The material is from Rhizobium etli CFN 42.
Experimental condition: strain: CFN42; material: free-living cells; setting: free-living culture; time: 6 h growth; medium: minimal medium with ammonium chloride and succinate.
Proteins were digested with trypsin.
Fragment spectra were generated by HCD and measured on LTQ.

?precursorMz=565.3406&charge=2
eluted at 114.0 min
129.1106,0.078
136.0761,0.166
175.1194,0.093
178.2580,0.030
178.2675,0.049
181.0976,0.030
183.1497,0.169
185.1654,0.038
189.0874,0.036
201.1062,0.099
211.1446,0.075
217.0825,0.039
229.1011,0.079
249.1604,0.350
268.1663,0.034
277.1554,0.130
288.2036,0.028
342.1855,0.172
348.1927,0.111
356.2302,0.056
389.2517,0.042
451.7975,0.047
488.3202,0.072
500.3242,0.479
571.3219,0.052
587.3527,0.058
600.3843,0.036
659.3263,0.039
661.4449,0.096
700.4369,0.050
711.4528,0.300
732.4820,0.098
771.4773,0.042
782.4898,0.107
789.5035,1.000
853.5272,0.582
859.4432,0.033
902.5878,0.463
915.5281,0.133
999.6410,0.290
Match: YIAAPVNIIR
Reliability: 0.99
Other possibilities: none found
Modifications: none
Chemical formula: C53H88N14O13
Calculated monoisotopic mass: 1128.6655 Da
Precursor error: +1.0 ppm
Bonds covered: 5 of 9
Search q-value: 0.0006
From protein: Nitrate ABC transporter, ATP-binding protein (nrtCch, Q2K9A7)
Organism: Rhizobium etli
What each peak is:
129.1106,0.078 unknown
136.0761,0.166 Imm-Y
175.1194,0.093 y1
178.2580,0.030 unknown
178.2675,0.049 unknown
181.0976,0.030 unknown
183.1497,0.169 unknown
185.1654,0.038 unknown
189.0874,0.036 unknown
201.1062,0.099 unknown
211.1446,0.075 unknown
217.0825,0.039 unknown
229.1011,0.079 unknown
249.1604,0.350 a2
268.1663,0.034 internal APV
277.1554,0.130 b2
288.2036,0.028 y2
342.1855,0.172 unknown
348.1927,0.111 b3
356.2302,0.056 y6++
389.2517,0.042 unknown
451.7975,0.047 unknown
488.3202,0.072 unknown
500.3242,0.479 unknown
571.3219,0.052 unknown
587.3527,0.058 unknown
600.3843,0.036 unknown
659.3263,0.039 unknown
661.4449,0.096 unknown
700.4369,0.050 unknown
711.4528,0.300 y6
732.4820,0.098 unknown
771.4773,0.042 unknown
782.4898,0.107 y7
789.5035,1.000 unknown
853.5272,0.582 y8
859.4432,0.033 unknown
902.5878,0.463 unknown
915.5281,0.133 unknown
999.6410,0.290 unknown
Further peaks fit a co-eluting peptide: SEGSAILDAIR [z=2] - 217.0825 = b2, 587.3527 = y5, 700.4369 = y6, 771.4773 = y7, 915.5281 = y9